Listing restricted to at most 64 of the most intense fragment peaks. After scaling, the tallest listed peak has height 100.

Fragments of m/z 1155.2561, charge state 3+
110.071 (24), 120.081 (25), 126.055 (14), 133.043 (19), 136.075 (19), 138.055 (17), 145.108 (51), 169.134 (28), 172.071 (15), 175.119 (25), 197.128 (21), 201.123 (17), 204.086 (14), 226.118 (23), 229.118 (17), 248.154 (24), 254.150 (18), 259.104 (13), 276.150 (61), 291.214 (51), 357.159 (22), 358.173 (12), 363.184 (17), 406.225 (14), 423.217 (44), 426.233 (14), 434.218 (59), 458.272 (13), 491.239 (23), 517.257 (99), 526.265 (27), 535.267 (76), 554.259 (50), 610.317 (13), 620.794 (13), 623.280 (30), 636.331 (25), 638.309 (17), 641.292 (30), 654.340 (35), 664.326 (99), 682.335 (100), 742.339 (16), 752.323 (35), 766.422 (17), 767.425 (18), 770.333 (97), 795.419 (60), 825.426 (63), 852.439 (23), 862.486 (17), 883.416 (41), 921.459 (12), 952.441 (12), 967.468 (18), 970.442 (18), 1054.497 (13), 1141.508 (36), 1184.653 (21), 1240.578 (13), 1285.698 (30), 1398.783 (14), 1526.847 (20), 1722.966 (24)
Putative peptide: [iTRAQ4plex]-MFMSELSGNVIDIC[Carbamidomethyl]PVGALTSK[iTRAQ4plex]PYAFTAR (almost certain, 99%)
Mods: an iTRAQ 4-plex tag on the N-terminus, carbamidomethylation on C14 and an iTRAQ 4-plex tag on K22 | Molecular formula: C149[13C]6H247N37[15N]2O44S3 | Monoisotopic mass: 3462.7593 Da | Cleavages seen: 16 of 28 | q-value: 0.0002 | Protein's organism: Mus musculus | Measured neutral mass: 3462.746 Da
Marked peaks: 770.33 is b5, 825.43 is y7, 276.15 is b1, 145.11 is cleaved tag, 554.26 is b3, 423.22 is b2, 883.42 is b6, 1141.51 is b9, 752.32 is b5-18, 641.29 is b4, 1285.70 is y10, 623.28 is b4-18, 526.27 is a3, 175.12 is y1, 120.08 is F immonium, 1722.97 is y15, 248.15 is a1, 357.16 is int C[Carbamidomethyl]PV, 1184.65 is y9, 1526.85 is y13, 136.08 is Y immonium, 133.04 is C(cam) immonium, 970.44 is b7, 254.15 is int PVG, 742.34 is a5, 1398.78 is y11, 1240.58 is b10, 259.10 is int SGN, 358.17 is int SGNV, 952.44 is b7-18

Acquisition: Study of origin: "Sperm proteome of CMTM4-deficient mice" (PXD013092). Sample organism: Mus musculus. Sample conditions: material: sperm; itraq mix: Cmtm4 knockout and wild type. Proteins were proteolysed with trypsin. Data were collected on Q Exactive.